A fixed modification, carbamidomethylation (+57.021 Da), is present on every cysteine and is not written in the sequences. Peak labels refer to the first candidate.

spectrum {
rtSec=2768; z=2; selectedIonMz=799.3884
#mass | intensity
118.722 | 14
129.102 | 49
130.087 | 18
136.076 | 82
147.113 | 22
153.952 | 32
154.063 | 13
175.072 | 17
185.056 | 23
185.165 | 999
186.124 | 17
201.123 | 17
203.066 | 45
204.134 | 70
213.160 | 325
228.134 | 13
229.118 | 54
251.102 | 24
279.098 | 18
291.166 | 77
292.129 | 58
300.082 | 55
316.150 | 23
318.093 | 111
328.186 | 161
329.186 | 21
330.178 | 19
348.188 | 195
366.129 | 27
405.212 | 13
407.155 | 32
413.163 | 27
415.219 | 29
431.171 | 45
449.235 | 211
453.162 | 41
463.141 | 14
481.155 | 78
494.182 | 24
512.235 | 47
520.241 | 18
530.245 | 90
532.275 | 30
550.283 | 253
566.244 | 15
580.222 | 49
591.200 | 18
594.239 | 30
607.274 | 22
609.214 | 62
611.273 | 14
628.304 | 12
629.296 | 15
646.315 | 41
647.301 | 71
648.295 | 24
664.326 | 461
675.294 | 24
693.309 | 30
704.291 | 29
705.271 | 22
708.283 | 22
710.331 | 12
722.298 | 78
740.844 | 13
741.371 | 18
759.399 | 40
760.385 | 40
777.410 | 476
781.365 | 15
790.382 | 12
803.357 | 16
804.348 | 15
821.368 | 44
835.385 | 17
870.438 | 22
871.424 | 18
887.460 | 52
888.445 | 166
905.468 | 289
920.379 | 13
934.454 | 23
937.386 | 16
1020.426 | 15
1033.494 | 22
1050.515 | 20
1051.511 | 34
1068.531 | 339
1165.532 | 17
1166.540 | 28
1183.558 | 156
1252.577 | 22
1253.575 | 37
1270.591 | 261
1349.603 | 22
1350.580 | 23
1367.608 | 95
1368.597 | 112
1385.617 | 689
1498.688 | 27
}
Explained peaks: 147.113 (y1 +K) | 204.134 (y2 +G) | 291.166 (y3 +S) | 348.188 (y4 +G) | 449.235 (y5 +T) | 550.283 (y6 +T) | 664.326 (y7 +N) | 777.410 (y8 +L) | 905.468 (y9 +Q) | 1068.531 (y10 +Y) | 1183.558 (y11 +D) | 1270.591 (y12 +S) | 1385.617 (y13 +D) | 1498.688 (y14 +I) | 213.160 (b2 +VI) | 328.186 (b3 +D) | 415.219 (b4 +S) | 530.245 (b5 +D) | 693.309 (b6 +Y) | 821.368 (b7 +Q) | 934.454 (b8 +L) | 129.102 (y1-H2O) | 130.087 (y1-NH3) | 186.124 (y2-H2O) | 330.178 (y4-H2O) | 532.275 (y6-H2O) | 646.315 (y7-H2O) | 647.301 (y7-NH3) | 759.399 (y8-H2O) | 760.385 (y8-NH3) | 887.460 (y9-H2O) | 888.445 (y9-NH3) | 1050.515 (y10-H2O) | 1051.511 (y10-NH3) | 1166.540 (y11-NH3) | 1252.577 (y12-H2O) | 1253.575 (y12-NH3) | 1367.608 (y13-H2O) | 1368.597 (y13-NH3) | 740.844 (y14-H2O 2+) | 512.235 (b5-H2O) | 675.294 (b6-H2O) | 803.357 (b7-H2O) | 804.348 (b7-NH3) | 185.165 (a2) | 790.382 (precursor-H2O 2+) | 175.072 (int. DS-CO) | 185.056 (int. DS-H2O) | 201.123 (int. ID-CO) | 203.066 (int. DS) | 228.134 (int. LN) | 229.118 (int. ID) | 251.102 (int. DY-CO) | 279.098 (int. DY) | 292.129 (int. YQ) | 300.082 (int. DSD-H2O) | 316.150 (int. IDS) | 318.093 (int. DSD) | 366.129 (int. SDY) | 405.212 (int. YQL) | 407.155 (int. DYQ) | 481.155 (int. DSDY) | 520.241 (int. DYQL) | 136.076 (imm Y)
Match: VIDSDYQLNTTGSGK
How sure: very high, 99%
Mods: none
Mass error: -0.6 ppm
Intensity explained: 89%
Bond coverage: 14 of 14
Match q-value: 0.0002
From protein: Outer membrane protein (PBR_0331, D8DXY2)
Protein positions: 249-263
Observed mass: 1596.762 Da

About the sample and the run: Organism of origin: Segatella baroniae B14. Conditions of this sample: strain: B14; material: cells; medium: M2-B. The digestion used trypsin. Acquired on Q Exactive HF with HCD.